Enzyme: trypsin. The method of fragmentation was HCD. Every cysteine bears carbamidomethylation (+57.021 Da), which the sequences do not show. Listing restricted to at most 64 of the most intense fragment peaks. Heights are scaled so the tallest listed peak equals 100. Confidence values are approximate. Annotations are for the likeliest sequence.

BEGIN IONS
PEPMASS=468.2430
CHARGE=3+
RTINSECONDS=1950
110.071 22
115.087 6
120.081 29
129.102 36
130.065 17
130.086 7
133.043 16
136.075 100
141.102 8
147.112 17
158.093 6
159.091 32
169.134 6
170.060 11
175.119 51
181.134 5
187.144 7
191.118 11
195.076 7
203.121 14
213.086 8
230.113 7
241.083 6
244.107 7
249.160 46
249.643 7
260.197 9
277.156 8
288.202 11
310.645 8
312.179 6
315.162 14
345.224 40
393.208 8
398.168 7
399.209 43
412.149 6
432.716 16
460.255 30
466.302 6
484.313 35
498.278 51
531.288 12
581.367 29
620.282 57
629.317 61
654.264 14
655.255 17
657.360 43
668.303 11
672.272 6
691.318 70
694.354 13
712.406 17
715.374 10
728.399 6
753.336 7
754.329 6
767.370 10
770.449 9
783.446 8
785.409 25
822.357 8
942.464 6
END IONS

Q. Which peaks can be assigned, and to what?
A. 175.119 [y1] | 288.202 [y2] | 345.224 [y3] | 460.255 [y4] | 620.282 [y5] | 310.645 [y5++] | 691.318 [y6] | 822.357 [y7] | 484.313 [b4] | 581.367 [b5] | 712.406 [b6] | 783.446 [b7] | 158.093 [y1-NH3] | 169.134 [b3-H2O++] | 466.302 [b4-H2O] | 133.043 [immonium C(cam)]

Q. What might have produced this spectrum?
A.
- KIIEPMACDGLR, probability 0.99

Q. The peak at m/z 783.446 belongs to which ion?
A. The identity of the m/z 783.446 peak is b7: the first 7 residues (KIIEPMA), charge 1+.

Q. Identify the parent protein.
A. Plasma membrane calcium-transporting ATPase 3 (ATP2B3, Q16720, Homo sapiens), residues 633 to 644; number of other genes with the same peptide: 1.